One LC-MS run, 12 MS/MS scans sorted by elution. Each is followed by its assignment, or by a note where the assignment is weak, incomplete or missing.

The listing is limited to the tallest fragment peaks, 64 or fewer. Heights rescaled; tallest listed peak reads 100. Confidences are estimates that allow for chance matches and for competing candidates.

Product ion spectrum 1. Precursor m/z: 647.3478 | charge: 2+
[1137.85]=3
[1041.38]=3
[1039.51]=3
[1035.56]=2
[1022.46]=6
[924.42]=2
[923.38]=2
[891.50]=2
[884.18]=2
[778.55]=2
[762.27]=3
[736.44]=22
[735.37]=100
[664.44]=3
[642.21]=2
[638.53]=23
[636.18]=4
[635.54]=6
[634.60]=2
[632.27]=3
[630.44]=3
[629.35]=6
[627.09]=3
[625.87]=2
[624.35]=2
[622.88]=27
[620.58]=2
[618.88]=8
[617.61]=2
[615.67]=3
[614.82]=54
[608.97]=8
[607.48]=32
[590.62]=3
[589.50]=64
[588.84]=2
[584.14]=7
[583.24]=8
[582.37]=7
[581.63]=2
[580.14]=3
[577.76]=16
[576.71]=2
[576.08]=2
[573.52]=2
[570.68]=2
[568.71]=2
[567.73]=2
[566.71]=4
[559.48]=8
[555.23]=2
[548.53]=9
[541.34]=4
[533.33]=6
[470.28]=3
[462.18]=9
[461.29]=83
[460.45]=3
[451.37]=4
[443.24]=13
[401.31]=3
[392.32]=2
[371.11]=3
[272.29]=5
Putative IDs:
#1 [+304.2071]-SS[+79.9663]PPAVVPR, probability 95%
Modifications: a TMTpro tag on the N-terminus and phosphorylation on S2; Calculated monoisotopic mass: 1292.6814 Da; Matched intensity: 38%; Species: Mus musculus; Stretches of unproven order: P3-A5, P8-R9
Fragment assignments:
mz,ion
735.37,y7
461.29,b2-H3PO4
736.44,y7 isotope
462.18,b2-H3PO4 isotope
559.48,b2
1022.46,b7
272.29,y2
470.28,y4
371.11,y3
392.32,b1

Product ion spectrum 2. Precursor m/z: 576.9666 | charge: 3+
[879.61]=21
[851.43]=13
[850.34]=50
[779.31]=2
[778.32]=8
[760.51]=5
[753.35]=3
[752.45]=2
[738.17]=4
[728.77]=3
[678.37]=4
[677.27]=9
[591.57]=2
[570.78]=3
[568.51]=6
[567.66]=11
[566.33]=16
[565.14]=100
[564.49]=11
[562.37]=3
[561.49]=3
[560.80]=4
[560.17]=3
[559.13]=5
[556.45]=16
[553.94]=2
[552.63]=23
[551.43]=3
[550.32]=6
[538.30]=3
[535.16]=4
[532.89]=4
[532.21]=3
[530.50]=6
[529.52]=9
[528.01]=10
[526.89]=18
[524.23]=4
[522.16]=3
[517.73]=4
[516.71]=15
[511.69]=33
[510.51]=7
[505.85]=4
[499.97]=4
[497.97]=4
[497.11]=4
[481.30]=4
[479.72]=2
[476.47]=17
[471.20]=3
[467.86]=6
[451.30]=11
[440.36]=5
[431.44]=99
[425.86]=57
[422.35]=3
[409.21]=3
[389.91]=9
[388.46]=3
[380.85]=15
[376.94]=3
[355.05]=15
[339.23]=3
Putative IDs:
#1 [+304.2071]-SSVVTTPGS[+79.9663]PSLGR, probability 45%
#2 [+304.2071]-SSVVTTPGSPS[+79.9663]LGR, probability 20%
Localization is not certain.
Fragment assignments, taking the likeliest candidate:
mz,ion
425.86,y8++
850.34,y8
879.61,b6
526.89,y10++
476.47,y9++
851.43,y8 isotope
451.30,a2
677.27,b4
389.91,b5++
778.32,b5 or b13++
550.32,a3
678.37,b4 isotope
753.35,y7
752.45,y8-H3PO4

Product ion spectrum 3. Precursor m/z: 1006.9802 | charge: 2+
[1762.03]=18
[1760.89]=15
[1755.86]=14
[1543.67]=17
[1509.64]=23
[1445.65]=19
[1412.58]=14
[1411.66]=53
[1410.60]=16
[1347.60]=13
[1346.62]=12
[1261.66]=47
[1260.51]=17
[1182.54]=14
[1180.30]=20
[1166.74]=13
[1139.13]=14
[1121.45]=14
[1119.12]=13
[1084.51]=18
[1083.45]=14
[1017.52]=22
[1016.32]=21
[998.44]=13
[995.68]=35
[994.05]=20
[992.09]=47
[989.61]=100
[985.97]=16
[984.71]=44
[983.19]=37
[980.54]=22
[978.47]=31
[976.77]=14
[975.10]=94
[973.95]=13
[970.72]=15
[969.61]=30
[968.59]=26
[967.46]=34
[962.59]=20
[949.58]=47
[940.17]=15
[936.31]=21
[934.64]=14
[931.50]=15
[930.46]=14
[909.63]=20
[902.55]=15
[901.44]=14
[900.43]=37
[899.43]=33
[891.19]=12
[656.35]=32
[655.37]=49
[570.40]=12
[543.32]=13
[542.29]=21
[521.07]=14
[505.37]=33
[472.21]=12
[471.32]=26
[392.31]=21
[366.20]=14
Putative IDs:
#1 [+304.2071]-SLPTES[+79.9663]DEDIAPAQR, probability 50%
#2 [+304.2071]-SLPT[+79.9663]ESDEDIAPAQR, probability 40%
#3 [+304.2071]-S[+79.9663]LPTESDEDIAPAQR, probability 5%
Localization is not certain.
Species: Mus musculus
Fragment assignments, taking the likeliest candidate:
mz,ion
1411.66,y12
655.37,y6
505.37,b2
899.43,y8
471.32,y4
392.31,b1
542.29,y5
1410.60,y13-H3PO4
1412.58,y12 isotope
1083.45,y10-H3PO4

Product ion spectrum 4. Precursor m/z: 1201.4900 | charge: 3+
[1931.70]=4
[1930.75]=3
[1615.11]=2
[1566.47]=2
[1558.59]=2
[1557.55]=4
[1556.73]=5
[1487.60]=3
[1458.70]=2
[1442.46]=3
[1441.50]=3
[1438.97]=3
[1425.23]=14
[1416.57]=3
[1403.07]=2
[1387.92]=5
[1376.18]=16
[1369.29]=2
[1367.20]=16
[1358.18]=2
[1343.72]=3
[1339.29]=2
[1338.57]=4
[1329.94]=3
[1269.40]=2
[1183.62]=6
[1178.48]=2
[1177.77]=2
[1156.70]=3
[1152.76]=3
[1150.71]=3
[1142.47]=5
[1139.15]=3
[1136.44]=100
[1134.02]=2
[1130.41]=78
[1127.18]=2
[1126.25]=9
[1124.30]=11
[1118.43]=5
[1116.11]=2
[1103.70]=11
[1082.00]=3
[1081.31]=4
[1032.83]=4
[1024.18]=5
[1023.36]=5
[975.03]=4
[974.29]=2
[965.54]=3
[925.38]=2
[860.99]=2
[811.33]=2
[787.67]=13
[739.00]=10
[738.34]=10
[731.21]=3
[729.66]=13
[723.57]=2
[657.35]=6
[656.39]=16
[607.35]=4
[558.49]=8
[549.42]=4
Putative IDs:
#1 [+304.2071]-GPAGS[+79.9663]PC[+57.0215]EEGDDVEEDGTSDLRDEASS[+79.9663]VTR with an M+1 precursor, probability 30%
#2 [+304.2071]-GPAGS[+79.9663]PC[+57.0215]EEGDDVEEDGTSDLRDEAS[+79.9663]SVTR with an M+1 precursor, probability 25%
#3 [+304.2071]-GPAGS[+79.9663]PC[+57.0215]EEGDDVEEDGTS[+79.9663]DLRDEASSVTR with an M+1 precursor, probability 15%
#4 [+304.2071]-GPAGS[+79.9663]PC[+57.0215]EEGDDVEEDGTSDLRDEASSVT[+79.9663]R with an M+1 precursor, probability 10%
Localization is not certain.
Fragment assignments, taking the likeliest candidate:
mz,ion
1130.41,y20-NH3++
1376.18,y24++
656.39,b5-H3PO4
1367.20,y24-H2O++
787.67,y14++
738.34,y14-H3PO4++
558.49,y10-H3PO4++
657.35,b5-H3PO4 isotope
1023.36,y18++
1931.70,b16-H3PO4 isotope
607.35,y10++
1441.50,b11
1343.72,b11-H3PO4
1930.75,b16-H3PO4
1442.46,b11 isotope
1458.70,b12-H3PO4
811.33,y7-H2O
1269.40,b9

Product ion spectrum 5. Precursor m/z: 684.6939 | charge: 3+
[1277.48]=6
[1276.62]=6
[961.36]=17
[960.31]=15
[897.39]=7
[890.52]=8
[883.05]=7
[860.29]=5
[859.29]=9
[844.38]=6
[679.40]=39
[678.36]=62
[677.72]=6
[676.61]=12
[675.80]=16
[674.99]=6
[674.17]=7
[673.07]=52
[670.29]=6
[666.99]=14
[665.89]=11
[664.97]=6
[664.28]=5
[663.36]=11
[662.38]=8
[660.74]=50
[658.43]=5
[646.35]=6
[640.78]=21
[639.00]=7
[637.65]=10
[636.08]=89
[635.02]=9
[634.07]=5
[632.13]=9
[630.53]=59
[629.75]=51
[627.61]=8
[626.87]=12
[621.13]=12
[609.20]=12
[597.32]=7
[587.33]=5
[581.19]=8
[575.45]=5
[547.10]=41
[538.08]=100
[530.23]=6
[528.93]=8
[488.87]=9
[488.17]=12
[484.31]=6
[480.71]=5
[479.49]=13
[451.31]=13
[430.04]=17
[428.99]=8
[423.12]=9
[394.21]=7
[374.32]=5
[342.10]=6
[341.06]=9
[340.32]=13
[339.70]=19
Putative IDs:
#1 [+304.2071]-PTASSGSTVTT[+79.9663]PPPLVR, probability 85%
Modifications: a TMTpro tag on the N-terminus and phosphorylation on T11; Calculated monoisotopic mass: 2051.0625 Da; Matched intensity: 31%; Species: Mus musculus; Stretches of unproven order: P1-T8, P14-R17
Fragment assignments:
mz,ion
538.08,b9-H2O++
678.36,y6
547.10,b9++
339.70,y6++
960.31,y8
488.17,b8-H2O++
859.29,y7
581.19,y5 or y10++
597.32,b10++
639.00,b11-H3PO4++
530.23,y9++
484.31,y4
1277.48,b11-H3PO4 isotope
1276.62,b11-H3PO4
575.45,y11-H3PO4++
374.32,a1
860.29,y7 isotope

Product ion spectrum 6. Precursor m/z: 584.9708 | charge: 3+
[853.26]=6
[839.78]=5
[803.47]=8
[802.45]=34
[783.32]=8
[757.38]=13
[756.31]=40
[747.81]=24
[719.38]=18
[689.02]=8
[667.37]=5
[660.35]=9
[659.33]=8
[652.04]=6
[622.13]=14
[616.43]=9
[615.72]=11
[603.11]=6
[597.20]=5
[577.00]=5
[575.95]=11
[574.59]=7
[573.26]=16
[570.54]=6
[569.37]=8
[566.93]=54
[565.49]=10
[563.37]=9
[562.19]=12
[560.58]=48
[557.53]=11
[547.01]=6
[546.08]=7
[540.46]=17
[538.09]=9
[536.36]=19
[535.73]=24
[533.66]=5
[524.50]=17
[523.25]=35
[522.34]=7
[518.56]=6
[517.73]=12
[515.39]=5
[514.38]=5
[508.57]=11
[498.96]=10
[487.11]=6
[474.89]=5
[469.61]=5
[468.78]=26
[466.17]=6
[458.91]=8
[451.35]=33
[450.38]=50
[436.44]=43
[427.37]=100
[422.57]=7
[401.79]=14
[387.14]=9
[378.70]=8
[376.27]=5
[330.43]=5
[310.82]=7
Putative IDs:
#1 [+304.2071]-FAPVT[+79.9663]PPPSVGGSR, probability 99%
Modifications: a TMTpro tag on the N-terminus and phosphorylation on T5; Calculated monoisotopic mass: 1751.8932 Da; Matched intensity: 42%; Species: Mus musculus; Stretches of unproven order: F1-A2, P3-V4, S9-V10, G11-R14
Fragment assignments:
mz,ion
427.37,y9++
566.93,y12-H3PO4++ or y11++
756.31,y8
523.25,b2
802.45,b5-H3PO4
468.78,y10-H3PO4++
719.38,b4
757.38,y8 isotope
562.19,y6
517.73,y10++
615.72,y12++
498.96,b7-H3PO4++
659.33,y7
378.70,y8++
803.47,b5-H3PO4 isotope
853.26,y9
376.27,y4

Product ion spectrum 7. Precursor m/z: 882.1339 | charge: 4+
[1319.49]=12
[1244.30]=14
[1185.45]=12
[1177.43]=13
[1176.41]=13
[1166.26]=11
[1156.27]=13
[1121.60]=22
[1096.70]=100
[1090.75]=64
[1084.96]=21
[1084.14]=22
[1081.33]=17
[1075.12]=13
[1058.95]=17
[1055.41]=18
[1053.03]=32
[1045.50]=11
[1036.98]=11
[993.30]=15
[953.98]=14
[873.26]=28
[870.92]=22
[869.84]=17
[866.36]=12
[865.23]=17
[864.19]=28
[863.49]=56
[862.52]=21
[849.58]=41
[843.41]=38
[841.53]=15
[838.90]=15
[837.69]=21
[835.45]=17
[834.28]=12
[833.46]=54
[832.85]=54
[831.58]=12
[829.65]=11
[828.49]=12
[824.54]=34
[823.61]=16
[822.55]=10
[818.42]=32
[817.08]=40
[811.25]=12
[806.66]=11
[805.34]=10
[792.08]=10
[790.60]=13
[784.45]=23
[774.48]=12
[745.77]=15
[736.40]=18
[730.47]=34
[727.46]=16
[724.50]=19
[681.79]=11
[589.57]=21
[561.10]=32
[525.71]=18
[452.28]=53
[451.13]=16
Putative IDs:
#1 [+304.2071]-FPSGN[+0.9840]QGGAGPSQGSGGGTGGSVYTEDNDDDLYG, probability 35%
#2 [+304.2071]-FPSGNQ[+0.9840]GGAGPSQGSGGGTGGSVYTEDNDDDLYG, probability 10%
Localization is not certain.
Fragment assignments, taking the likeliest candidate:
mz,ion
452.28,b1
1121.60,b9
1055.41,y9
993.30,b7
953.98,b19++
1156.27,y10
1319.49,y11
811.25,y7

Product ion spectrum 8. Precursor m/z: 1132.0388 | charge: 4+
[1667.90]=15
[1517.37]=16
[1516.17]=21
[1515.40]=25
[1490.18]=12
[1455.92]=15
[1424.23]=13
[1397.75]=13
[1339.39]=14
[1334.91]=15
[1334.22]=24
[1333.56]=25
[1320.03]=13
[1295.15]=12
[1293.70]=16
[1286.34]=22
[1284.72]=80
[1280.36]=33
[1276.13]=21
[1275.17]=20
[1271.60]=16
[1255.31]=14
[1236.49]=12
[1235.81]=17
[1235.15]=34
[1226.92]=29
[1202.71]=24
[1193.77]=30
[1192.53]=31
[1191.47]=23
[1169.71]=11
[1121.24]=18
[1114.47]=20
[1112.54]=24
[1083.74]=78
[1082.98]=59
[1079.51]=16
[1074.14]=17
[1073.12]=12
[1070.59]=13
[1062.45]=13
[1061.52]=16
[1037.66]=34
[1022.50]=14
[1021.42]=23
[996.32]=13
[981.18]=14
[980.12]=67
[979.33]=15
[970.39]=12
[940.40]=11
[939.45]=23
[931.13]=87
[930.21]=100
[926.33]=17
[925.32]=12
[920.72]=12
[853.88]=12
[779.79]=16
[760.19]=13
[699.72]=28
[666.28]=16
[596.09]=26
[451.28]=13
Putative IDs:
#1 [+304.2071]-ELSSGQ[+0.9840]DVAHS[+79.9663]PQESALC[+57.0215]GLDVPGGEAAADGGHC[+57.0215]LSQK[+304.2071] with an M+1 precursor, probability 35%
#2 [+304.2071]-ELSSGQDVAHS[+79.9663]PQESALC[+57.0215]GLDVPGGEAAADGGHC[+57.0215]LSQK[+304.2071] with an M+2 precursor, probability 30%
#3 [+304.2071]-ELSSGQDVAHS[+79.9663]PQ[+0.9840]ESALC[+57.0215]GLDVPGGEAAADGGHC[+57.0215]LSQK[+304.2071] with an M+1 precursor, probability 15%
The extra dalton could be deamidation or an isotope peak.
Species: Mus musculus
Fragment assignments, taking the likeliest candidate:
mz,ion
930.21,y16++
1235.15,b21-H3PO4++
1192.53,b9
1226.92,b20++
596.09,y8++
1333.56,b22++ or b23-H3PO4++
939.45,y5
1275.17,b21-H2O++
1121.24,b19-H3PO4++
1061.52,b17++
666.28,y3
1667.90,b30++
451.28,y1
920.72,b15-H3PO4++
1490.18,b27-H3PO4++
940.40,y5 isotope

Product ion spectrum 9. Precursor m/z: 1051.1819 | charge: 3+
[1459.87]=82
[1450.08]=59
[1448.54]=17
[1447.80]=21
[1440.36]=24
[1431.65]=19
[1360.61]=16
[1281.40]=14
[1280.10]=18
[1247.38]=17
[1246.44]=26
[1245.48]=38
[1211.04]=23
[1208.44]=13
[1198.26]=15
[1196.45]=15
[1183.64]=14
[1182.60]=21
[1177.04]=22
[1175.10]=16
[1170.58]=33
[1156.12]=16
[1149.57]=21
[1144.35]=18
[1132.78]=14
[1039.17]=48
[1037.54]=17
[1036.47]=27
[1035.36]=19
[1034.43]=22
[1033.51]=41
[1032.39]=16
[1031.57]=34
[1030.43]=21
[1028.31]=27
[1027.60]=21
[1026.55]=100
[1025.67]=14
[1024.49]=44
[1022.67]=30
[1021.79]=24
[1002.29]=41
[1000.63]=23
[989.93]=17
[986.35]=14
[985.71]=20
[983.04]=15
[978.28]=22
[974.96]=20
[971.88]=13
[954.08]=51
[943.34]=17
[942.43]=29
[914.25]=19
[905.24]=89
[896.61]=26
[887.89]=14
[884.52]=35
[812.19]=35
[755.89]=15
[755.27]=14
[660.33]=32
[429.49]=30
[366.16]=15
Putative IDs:
#1 [+304.2071]-NLQPLGQDRNS[+79.9663]LADLDSQLQEQER, probability 90%
Modifications: a TMTpro tag on the N-terminus and phosphorylation on S11; Calculated monoisotopic mass: 3150.5267 Da; Matched intensity: 25%; Stretches of unproven order: N1-Q3, L5-D8, R9-L12, L15-R24
Fragment assignments:
mz,ion
905.24,b14-H3PO4++
954.08,b14++
1245.48,y10
812.19,b12-H3PO4++
1170.58,b8
660.33,b3
942.43,y16-H3PO4++
896.61,b13++
1440.36,b23-H3PO4++
1431.65,y12
1360.61,y11 or b21++
1198.26,y20++
755.27,b11-H3PO4++ or y19-H2O+++

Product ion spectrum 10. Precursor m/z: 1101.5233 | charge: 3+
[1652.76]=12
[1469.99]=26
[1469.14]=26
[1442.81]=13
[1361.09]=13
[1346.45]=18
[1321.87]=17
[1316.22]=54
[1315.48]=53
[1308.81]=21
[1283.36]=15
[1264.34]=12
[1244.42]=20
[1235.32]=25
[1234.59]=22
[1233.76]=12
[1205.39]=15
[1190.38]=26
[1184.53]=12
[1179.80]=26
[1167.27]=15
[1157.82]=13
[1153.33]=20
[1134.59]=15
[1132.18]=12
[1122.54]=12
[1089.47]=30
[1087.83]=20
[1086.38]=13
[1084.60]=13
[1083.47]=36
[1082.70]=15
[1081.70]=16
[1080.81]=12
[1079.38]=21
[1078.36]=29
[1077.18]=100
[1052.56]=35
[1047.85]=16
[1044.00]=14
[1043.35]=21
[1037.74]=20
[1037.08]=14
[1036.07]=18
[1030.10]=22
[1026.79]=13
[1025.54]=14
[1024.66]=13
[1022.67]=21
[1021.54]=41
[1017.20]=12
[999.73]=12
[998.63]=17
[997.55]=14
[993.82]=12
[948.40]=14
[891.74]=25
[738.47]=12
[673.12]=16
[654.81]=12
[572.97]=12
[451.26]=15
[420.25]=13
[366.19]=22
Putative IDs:
#1 [+304.2071]-DPGS[+79.9663]PQLNQEAMADGVEGTPWSAEK[+304.2071], probability 99%
Modifications: a TMTpro tag on the N-terminus, phosphorylation on S4 and a TMTpro tag on K25; Calculated monoisotopic mass: 3301.5459 Da; Matched intensity: 24%; Species: Mus musculus; Stretches of unproven order: P2-A11, A13-V16, S22-E24
Fragment assignments:
mz,ion
1316.22,y22-H3PO4++
1021.54,y6
1190.38,b20++
1179.80,y8
891.74,y14++
1022.67,y6 isotope
1308.81,y9
1283.36,b21++
451.26,y1
948.40,b15++ or b6-H2O
420.25,b1
738.47,y4
1122.54,y7
1652.76,b12

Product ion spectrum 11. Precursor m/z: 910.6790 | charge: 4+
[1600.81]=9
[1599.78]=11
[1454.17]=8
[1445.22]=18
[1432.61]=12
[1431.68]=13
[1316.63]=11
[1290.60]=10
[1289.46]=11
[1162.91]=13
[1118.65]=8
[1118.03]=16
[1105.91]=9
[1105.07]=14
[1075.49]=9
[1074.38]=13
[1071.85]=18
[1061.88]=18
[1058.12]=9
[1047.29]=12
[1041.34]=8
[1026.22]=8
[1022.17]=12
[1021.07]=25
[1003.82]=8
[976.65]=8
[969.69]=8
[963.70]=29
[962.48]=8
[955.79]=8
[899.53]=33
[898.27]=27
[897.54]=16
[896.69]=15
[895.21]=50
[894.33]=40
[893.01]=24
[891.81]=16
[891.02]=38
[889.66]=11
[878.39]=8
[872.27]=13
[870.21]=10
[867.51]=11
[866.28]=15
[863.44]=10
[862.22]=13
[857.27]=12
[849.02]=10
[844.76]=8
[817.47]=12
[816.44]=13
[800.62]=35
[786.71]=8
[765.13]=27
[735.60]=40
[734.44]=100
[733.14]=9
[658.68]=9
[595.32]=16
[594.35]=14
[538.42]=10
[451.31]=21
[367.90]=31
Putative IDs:
#1 [+304.2071]-AFSYDDALEDPAPMTPPPSDM[+15.9949]GS[+79.9663]IPWK[+304.2071], probability 45%
#2 [+304.2071]-AFSYDDALEDPAPM[+15.9949]TPPPSDMGS[+79.9663]IPWK[+304.2071], probability 25%
#3 [+304.2071]-AFSYDDALEDPAPM[+15.9949]T[+79.9663]PPPSDMGSIPWK[+304.2071], probability 15%
#4 [+304.2071]-AFSYDDALEDPAPM[+15.9949]TPPPS[+79.9663]DMGSIPWK[+304.2071], probability 5%
Localization is not certain.
Fragment assignments, taking the likeliest candidate:
mz,ion
734.44,y3
735.60,y3 isotope
800.62,b12++
367.90,y3++
1021.07,y15++
451.31,y1
1061.88,b17++
1105.07,y17++
1162.91,y18++
1074.38,b7
1431.68,b10
1432.61,b10 isotope
1599.78,b12
1316.63,b9
849.02,b13++
1075.49,b7 isotope
1600.81,b12 isotope
955.79,b15-H2O++

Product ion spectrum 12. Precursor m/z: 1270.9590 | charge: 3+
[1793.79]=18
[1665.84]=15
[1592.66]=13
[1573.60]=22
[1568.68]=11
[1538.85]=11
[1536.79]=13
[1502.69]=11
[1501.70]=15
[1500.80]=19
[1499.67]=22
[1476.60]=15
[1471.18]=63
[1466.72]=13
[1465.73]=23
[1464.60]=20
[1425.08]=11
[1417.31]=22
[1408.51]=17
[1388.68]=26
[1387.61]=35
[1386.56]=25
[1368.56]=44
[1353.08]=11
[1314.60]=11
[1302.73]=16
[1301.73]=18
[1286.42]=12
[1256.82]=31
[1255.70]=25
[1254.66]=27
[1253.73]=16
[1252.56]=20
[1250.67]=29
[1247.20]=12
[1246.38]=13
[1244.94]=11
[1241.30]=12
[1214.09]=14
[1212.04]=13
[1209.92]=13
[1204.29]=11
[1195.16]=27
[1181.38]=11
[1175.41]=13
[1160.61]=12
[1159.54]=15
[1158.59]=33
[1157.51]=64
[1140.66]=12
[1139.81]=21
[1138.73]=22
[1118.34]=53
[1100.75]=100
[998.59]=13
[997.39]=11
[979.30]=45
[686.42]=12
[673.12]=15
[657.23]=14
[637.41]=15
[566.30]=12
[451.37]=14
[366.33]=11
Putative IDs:
#1 [+304.2071]-FYAPELLYYAEQYNEILTQC[+57.0215]C[+57.0215]AEADK[+304.2071], probability 90%
Modifications: a TMTpro tag on the N-terminus, carbamidomethylation on C20, carbamidomethylation on C21 and a TMTpro tag on K26; Calculated monoisotopic mass: 3809.8454 Da; Matched intensity: 30%; Species: Mus musculus; Stretches of unproven order: F1-A3, P4-Y8, A10-I16, T18-Q19, C21-E23
Fragment assignments:
mz,ion
1157.51,y7
1368.56,y9-H2O
1158.59,y7 isotope
1254.66,b18-H2O++
1386.56,y9
1465.73,b9 isotope
1138.73,y16++ or b7
1499.67,y10
1464.60,b9
1500.80,y10 isotope
1301.73,b8
1302.73,b8 isotope
637.41,y3
451.37,y1
566.30,y2
686.42,b3
1204.29,b17-H2O++
997.39,y6

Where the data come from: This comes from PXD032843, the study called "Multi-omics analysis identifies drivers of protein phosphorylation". The sample material stems from Mus musculus. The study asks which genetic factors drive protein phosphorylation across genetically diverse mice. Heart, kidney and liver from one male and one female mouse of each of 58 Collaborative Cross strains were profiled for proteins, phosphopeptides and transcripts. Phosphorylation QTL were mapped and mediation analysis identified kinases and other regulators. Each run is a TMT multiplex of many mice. The enzyme used for digestion was trypsin. Fragmented using CID. Fragment masses are of low resolution, good to about 0.5 m/z.